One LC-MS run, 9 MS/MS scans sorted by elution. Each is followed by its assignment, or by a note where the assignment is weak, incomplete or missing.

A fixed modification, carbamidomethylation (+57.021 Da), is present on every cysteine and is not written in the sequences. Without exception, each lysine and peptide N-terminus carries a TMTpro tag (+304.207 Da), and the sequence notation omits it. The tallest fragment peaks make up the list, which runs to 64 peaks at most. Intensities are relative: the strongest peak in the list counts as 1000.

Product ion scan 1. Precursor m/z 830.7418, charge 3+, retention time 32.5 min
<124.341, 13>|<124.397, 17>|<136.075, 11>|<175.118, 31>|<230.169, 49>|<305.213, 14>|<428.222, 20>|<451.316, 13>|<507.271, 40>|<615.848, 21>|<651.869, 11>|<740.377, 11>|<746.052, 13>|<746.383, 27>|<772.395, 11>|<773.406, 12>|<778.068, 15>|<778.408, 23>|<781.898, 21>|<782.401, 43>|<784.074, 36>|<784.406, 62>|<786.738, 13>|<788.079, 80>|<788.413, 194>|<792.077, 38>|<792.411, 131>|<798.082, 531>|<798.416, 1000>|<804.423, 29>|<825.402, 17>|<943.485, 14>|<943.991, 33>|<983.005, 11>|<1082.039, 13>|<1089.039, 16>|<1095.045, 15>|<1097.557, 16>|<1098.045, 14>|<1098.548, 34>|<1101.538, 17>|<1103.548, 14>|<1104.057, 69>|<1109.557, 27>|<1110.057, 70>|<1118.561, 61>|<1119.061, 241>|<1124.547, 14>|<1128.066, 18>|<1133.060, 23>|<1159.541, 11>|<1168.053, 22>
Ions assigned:
- y1+ +R, 175.118
- b2+ +SD, 507.271
- b5++ +KQY, 615.848
- b11++, 983.005
- y4-H3PO4+, 428.222
- y13-H3PO4++, 943.485
- b14-H3PO4++, 1109.557
- parent-H3PO4+++, 798.082
- imm Y, 136.075
- intact tag, 305.213
- parent-H3PO4+++ isotope, 798.416
- b14-H3PO4++ isotope, 1110.057
Putative peptide: SDKQYAENYTRPS[+79.9663]SR (0.40); or SDKQYAENYTRPSS[+79.9663]R (0.40); or SDKQYAENYT[+79.9663]RPSSR (0.05)

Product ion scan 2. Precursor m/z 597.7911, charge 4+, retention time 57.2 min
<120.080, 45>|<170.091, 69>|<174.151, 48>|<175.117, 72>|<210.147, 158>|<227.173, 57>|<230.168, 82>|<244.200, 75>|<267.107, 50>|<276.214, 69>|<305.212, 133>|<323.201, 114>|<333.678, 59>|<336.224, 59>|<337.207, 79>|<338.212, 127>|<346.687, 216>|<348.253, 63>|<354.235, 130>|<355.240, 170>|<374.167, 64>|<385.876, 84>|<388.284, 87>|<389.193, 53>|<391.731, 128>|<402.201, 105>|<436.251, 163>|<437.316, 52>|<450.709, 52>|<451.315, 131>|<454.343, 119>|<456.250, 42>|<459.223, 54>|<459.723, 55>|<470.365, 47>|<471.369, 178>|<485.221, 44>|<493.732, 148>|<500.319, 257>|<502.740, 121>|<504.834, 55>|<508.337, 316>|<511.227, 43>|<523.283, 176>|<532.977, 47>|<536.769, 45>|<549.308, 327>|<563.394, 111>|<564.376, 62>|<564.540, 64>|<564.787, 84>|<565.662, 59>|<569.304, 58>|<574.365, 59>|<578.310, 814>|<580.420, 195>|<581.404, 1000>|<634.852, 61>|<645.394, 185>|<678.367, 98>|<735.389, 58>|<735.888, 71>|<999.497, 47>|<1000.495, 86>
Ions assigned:
- y1+ +K, 451.315
- y2+ +G, 508.337
- y3+ +H, 645.394
- y3++, 323.201
- y4++ +H, 391.731
- y5++ +E, 456.250
- y7++ +PF, 578.310
- y7+++, 385.876
- y8++ +I, 634.852
- y9++ +S, 678.367
- y10++ +N, 735.389
- b1+ +M, 436.251
- b2+ +S, 523.283
- y7-H2O++, 569.304
- int PFE, 374.167
- int PFEH, 511.227
- imm F, 120.080
- intact tag, 305.212
- y10++ isotope, 735.888
Putative peptide: MSTS[+79.9663]QNSIPFEHHGK (0.60); or MST[+79.9663]SQNSIPFEHHGK (0.35)

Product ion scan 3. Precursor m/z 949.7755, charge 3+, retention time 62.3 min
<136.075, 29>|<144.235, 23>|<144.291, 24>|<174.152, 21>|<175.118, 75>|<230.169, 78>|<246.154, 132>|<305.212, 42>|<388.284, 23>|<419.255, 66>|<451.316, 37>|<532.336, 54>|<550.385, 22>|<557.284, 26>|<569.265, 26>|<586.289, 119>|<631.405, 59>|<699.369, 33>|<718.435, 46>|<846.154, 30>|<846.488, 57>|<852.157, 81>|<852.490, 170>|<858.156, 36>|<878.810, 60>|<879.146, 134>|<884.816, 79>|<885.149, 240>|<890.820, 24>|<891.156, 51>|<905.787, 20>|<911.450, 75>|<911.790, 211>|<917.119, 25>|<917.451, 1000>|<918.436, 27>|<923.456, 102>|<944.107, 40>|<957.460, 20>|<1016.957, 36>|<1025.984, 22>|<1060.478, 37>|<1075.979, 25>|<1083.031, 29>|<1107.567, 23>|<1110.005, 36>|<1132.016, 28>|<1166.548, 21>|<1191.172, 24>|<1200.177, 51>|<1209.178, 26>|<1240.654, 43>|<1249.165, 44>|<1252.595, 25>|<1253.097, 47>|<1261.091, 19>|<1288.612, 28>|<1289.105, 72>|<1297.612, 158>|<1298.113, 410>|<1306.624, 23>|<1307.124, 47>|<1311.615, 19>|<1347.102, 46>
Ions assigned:
- y1+ +R, 175.118
- y2+ +A, 246.154
- y6+, 586.289
- y7+ +I, 699.369
- y9+ +EE, 957.460
- y10++ +R, 557.284
- b1+ +N, 419.255
- b2+ +L, 532.336
- b3+ +V, 631.405
- b4+ +S, 718.435
- y6-NH3+, 569.265
- y12-H3PO4+, 1311.615
- b15-H3PO4++, 1025.984
- b20-H3PO4++, 1252.595
- parent-H3PO4+++, 917.119
- parent-NH3+++, 944.107
- imm Y, 136.075
- intact tag, 305.212
- b20-H3PO4++ isotope, 1253.097
Putative peptide: NLVSPAYCTQES[+79.9663]REEIPGGEAR (0.75); or NLVSPAYCT[+79.9663]QESREEIPGGEAR (0.15); or NLVS[+79.9663]PAYCTQESREEIPGGEAR (0.05)

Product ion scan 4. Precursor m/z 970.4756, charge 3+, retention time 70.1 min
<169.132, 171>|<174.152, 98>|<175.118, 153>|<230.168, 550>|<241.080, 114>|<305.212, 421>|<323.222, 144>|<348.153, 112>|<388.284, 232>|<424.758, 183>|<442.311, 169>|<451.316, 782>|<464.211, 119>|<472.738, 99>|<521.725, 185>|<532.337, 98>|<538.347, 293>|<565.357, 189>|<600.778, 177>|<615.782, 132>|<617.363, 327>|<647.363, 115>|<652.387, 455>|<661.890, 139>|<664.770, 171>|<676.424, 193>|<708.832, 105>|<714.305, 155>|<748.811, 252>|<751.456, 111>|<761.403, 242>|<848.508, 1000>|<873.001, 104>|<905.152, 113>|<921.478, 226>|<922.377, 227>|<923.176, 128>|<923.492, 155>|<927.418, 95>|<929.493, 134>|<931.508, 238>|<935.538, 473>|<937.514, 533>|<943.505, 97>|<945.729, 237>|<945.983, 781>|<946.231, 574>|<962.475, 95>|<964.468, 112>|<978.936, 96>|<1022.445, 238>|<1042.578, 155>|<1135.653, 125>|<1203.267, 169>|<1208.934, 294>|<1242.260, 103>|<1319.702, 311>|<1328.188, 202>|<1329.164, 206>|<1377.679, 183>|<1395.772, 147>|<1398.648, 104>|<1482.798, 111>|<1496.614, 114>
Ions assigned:
- y1+ +K, 451.316
- y2+ +N, 565.357
- y3+ +S, 652.387
- y4+ +V, 751.456
- y5+ +P, 848.508
- y5++, 424.758
- y6+ +S, 935.538
- y8+ +SL, 1135.653
- y10+ +PY, 1395.772
- y11+ +S, 1482.798
- b5+, 927.418
- b5++, 464.211
- b6++ +D, 521.725
- b9++ +GND, 664.770
- b10++ +V, 714.305
- b3-H3PO4+, 617.363
- b6-H3PO4++, 472.738
- b9-H3PO4++, 615.782
- b11-H2O+, 1496.614
- b11-H3PO4++, 708.832
- b11-H2O++, 748.811
- b15-H2O++, 978.936
- b16-H2O++, 1022.445
- parent-H2O+++, 964.468
- int SPY, 348.153
- intact tag, 305.212
Putative peptide: RSS[+79.9663]PDDGNDVSPYSLSPVSNK (0.80); or RS[+79.9663]SPDDGNDVSPYSLSPVSNK (0.15)

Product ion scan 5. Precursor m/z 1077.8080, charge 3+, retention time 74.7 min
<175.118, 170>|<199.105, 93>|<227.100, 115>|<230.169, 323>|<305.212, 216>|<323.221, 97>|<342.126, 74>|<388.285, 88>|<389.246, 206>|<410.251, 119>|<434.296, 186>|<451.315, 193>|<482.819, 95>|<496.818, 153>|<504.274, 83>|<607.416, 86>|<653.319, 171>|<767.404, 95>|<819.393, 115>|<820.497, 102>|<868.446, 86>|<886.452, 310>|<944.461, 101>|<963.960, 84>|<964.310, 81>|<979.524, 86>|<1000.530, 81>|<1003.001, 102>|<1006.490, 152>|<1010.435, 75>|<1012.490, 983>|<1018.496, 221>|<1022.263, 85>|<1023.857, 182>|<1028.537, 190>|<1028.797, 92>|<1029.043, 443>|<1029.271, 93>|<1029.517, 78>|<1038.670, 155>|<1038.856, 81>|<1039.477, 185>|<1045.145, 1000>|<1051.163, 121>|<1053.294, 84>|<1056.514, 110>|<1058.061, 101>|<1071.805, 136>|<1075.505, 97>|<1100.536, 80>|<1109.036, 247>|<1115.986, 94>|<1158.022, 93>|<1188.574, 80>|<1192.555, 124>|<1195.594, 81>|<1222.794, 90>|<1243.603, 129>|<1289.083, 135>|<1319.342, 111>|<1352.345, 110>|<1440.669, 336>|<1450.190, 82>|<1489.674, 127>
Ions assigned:
- y1+ +R, 175.118
- y3+ +LT, 389.246
- y4+ +D, 504.274
- y8+, 886.452
- y11+ +LED, 1243.603
- y20++, 1158.022
- b3+ +SCT, 653.319
- y8-H2O+, 868.446
- y18-H3PO4++, 1003.001
- y20-H3PO4++, 1109.036
- b5-H3PO4+, 819.393
- parent-H3PO4+++, 1045.145
- parent-H2O+++, 1071.805
- intact tag, 305.212
Putative peptide: SCTPS[+79.9663]PDQISHRAS[+79.9663]LEDAPVDDLTR (0.60); or SCTPS[+79.9663]PDQIS[+79.9663]HRASLEDAPVDDLTR (0.25)

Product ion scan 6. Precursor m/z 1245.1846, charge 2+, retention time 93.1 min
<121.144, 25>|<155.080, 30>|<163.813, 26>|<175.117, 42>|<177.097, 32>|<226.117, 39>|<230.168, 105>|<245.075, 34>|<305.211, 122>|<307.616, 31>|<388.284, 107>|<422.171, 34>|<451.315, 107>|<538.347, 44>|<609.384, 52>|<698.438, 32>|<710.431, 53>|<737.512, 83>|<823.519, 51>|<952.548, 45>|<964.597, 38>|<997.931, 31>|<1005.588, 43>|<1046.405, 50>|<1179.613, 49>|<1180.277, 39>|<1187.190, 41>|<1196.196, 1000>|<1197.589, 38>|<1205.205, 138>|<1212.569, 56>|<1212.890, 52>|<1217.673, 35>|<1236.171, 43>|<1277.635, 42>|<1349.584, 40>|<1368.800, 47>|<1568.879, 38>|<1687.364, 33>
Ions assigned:
- y1+ +K, 451.315
- y2+ +S, 538.347
- y3+ +A, 609.384
- y4+ +T, 710.431
- y5+ +I, 823.519
- y6+ +E, 952.548
- b1+ +K, 737.512
- y7-H2O+, 1005.588
- b4-H3PO4+, 964.597
- b8-H3PO4+, 1368.800
- b10-H3PO4+, 1568.879
- parent-H3PO4++, 1196.196
- parent-H2O++, 1236.171
- intact tag, 305.211
Putative peptide: KTGS[+79.9663]YGALAEITASK (0.75); or KT[+79.9663]GSYGALAEITASK (0.20)

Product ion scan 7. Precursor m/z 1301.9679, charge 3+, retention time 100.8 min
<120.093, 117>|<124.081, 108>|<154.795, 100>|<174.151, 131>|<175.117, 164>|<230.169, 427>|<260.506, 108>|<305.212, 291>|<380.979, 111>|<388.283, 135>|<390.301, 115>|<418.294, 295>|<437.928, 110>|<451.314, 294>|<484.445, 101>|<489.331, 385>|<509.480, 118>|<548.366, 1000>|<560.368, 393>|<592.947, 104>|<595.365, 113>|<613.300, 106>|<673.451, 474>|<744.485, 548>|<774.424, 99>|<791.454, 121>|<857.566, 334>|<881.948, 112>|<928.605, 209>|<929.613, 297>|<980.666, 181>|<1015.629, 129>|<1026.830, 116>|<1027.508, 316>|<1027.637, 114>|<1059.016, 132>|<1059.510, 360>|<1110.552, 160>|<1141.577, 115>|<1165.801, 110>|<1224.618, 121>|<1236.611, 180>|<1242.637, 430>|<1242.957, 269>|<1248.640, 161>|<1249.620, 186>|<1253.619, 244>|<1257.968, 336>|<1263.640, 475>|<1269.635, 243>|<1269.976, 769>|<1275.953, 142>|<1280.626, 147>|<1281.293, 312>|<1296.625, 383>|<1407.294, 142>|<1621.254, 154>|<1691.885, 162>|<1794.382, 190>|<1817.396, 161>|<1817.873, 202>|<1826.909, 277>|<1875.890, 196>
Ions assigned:
- y1+ +K, 451.314
- y2+ +P, 548.366
- y3+ +K, 980.666
- y12++, 1059.016
- b1+ +L, 418.294
- b2+ +A, 489.331
- b3+ +A, 560.368
- b4+ +L, 673.451
- b5+ +A, 744.485
- b6+ +L, 857.566
- b7+ +A, 928.605
- b8+ +S, 1015.629
- a1+, 390.301
- parent-CH4SO+++, 1280.626
- intact tag, 305.212
Putative peptide: LAALALASS[+79.9663]ENSSSTPEECEEM[+15.9949]SEKPK (0.20); or LAALALASSENSSST[+79.9663]PEECEEM[+15.9949]SEKPK (0.15); or LAALALASSENS[+79.9663]SSTPEECEEM[+15.9949]SEKPK (0.15); or LAALALASSENSS[+79.9663]STPEECEEM[+15.9949]SEKPK (0.15)

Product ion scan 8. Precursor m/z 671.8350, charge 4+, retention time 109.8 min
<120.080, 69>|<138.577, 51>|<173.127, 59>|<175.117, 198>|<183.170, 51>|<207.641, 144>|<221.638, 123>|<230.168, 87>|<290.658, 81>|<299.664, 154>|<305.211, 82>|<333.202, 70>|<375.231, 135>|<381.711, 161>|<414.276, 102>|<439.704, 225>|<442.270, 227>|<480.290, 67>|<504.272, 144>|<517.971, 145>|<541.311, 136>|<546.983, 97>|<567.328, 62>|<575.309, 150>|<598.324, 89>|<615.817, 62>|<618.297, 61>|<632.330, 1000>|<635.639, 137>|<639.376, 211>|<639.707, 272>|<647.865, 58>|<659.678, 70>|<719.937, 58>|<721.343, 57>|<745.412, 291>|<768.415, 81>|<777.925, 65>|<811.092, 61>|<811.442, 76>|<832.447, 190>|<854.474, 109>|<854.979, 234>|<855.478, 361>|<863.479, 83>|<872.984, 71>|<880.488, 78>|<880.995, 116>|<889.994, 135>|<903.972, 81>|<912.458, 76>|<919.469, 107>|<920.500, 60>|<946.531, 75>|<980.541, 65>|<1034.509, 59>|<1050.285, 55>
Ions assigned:
- y1+ +R, 175.117
- y3+ +LS, 375.231
- y4+ +E, 504.272
- y5+ +A, 575.309
- y6+ +G, 632.330
- y7+ +L, 745.412
- y8+ +S, 832.447
- y9+ +S, 919.469
- y16++, 854.979
- b1+ +H, 442.270
- b1++, 221.638
- b9++, 721.343
- b13+++, 618.297
- b3-H3PO4+, 598.324
- b3-H3PO4++, 299.664
- b5-H3PO4++, 439.704
- b8-H3PO4++, 615.817
- a1+, 414.276
- intact tag, 305.211
- y16++ isotope, 855.478
Putative peptide: HSS[+79.9663]IS[+79.9663]PVRLPLNSSLGAELSR (0.65); or HS[+79.9663]SIS[+79.9663]PVRLPLNSSLGAELSR (0.30)

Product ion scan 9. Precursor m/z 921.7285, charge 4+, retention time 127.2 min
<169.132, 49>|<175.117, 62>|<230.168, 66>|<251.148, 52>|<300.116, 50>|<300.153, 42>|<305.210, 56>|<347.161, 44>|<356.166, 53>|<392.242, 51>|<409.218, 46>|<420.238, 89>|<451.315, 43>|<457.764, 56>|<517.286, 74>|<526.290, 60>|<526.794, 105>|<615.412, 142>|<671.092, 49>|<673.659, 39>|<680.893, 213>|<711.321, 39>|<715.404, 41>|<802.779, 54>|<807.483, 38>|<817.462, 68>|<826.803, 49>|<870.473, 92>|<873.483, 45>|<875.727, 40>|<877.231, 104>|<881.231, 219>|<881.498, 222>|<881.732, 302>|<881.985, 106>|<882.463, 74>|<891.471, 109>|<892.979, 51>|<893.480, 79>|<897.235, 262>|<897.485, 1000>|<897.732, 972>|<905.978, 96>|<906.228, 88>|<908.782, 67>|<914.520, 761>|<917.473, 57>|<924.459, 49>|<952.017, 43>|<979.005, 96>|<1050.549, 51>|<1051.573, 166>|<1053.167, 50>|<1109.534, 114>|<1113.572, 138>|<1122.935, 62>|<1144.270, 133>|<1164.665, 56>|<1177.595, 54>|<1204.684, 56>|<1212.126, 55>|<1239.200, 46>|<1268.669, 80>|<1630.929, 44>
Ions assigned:
- y1+ +R, 175.117
- y5+, 615.412
- y7+ +SD, 817.462
- y8+ +P, 914.520
- y8++, 457.764
- y9+ +H, 1051.573
- y9++, 526.290
- y10+ +L, 1164.665
- y12++ +PV, 680.893
- b1+ +D, 420.238
- b4+ +M[+15.9949]GS, 711.321
- b8+, 1109.534
- b14++, 979.005
- y8-NH3+, 897.485
- y9-H2O++, 517.286
- y13-H3PO4++, 715.404
- y21-H3PO4++, 1239.200
- b17-H3PO4++, 1113.572
- a1+, 392.242
- parent-H3PO4++++, 897.235
- parent-NH3++++, 917.473
- int LH, 251.148
- int PSD, 300.116
- int ALD, 300.153
- intact tag, 305.210
Putative peptide: DM[+15.9949]GSVALDAGTAKDSLS[+79.9663]PVLHPSDLILTR (0.85)
Error: -7.8 ppm | Backbone bonds with an ion: 11 of 28

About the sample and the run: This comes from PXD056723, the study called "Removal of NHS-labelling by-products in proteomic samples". The study covers Homo sapiens and Bos taurus. Conditions of this sample: strain: Expi293; material: cell line tryptic peptides; treatment: pooled quench conditions; extract: phosphopeptide enriched (Zr IMAC); pooled channels: Tris, hydroxylamine, methylamine quench. Enzyme: trypsin. The spectra come from Orbitrap Ascend, and fragmentation was by HCD.